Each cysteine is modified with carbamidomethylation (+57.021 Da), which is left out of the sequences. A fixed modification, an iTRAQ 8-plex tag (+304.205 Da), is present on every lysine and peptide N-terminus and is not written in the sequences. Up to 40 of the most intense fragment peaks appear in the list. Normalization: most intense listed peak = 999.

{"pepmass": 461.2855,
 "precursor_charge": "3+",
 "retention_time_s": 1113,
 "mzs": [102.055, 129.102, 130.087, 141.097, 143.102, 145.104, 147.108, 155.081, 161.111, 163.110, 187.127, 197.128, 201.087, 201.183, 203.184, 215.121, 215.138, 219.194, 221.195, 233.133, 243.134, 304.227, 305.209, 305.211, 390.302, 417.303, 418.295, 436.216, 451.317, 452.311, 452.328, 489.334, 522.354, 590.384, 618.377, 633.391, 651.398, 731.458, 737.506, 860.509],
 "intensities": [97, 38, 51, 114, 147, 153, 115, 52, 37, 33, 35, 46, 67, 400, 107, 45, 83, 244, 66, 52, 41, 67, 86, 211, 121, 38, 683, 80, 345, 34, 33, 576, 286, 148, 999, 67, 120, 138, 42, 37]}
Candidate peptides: {"LAEIEAK": "95%"}
PTMs: only the fixed ones | Formula: C48[13C]14H108N14[15N]2O18 | Calculated mass: 1380.8438 Da | Error: -6.6 ppm | Intensity explained: 66% | Observed mass: 1380.835 Da
Ion assignments: 618.38 b3, 418.30 b1, 489.33 b2, 451.32 y1, 522.35 y2, 305.21 cleaved tag, 590.38 a3, 731.46 b4, 390.30 a1, 651.40 y3, 102.06 imm. E, 215.14 int EI-CO, 633.39 y3-H2O, 201.09 int AE, 243.13 int EI, 860.51 b5

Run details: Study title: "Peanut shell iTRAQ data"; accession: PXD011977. In terms of species, the sample is from Arachis hypogaea. Sample conditions: run type: fraction series; material: shell; extract: high-pH reversed-phase peptide fraction; itraq channels: mixed treatment conditions. The peptides come from proteins digested with trypsin. Recorded on TripleTOF 5600.